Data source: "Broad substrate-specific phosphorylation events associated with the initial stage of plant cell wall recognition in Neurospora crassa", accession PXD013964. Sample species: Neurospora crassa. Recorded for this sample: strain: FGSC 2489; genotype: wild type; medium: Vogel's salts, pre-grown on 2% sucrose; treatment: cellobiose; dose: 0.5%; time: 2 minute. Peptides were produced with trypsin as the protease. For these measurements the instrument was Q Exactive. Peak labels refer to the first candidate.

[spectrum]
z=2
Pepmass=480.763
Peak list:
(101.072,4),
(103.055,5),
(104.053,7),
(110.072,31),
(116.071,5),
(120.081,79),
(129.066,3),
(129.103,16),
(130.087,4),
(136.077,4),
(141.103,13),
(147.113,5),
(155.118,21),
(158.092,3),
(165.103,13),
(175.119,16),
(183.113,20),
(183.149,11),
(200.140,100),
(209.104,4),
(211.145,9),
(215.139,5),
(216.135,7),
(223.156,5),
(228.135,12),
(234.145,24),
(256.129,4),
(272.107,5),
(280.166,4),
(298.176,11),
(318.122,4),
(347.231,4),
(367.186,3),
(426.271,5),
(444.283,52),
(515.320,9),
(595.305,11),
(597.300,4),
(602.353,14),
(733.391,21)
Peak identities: a2 200.140, y4 444.283, y2 234.145, y7 733.391, y1-18 129.103, y6 602.353, b2 228.135, int. PL-28 183.149, int. PLS 298.176, int. PL 211.145, y5 515.320, y2-18 216.135, imm M 104.053, y4-18 426.271, y1 147.113, y3 347.231, int. PLS-18 280.166, y1-17 130.087, int. SAP 256.129
Peptide call: NIMSAPLSK [0.99]
Molecular formula: C41H73N11O13S; Theoretical neutral mass: 959.5110 Da; Matched intensity: 55%; Bond coverage: 7 of 8; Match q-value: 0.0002; Source protein: Ribosomal protein L26 (NCU03565, Q1K4V7); Residues: 29-37; Observed mass: 959.511 Da; Order taken from the database: N1-I2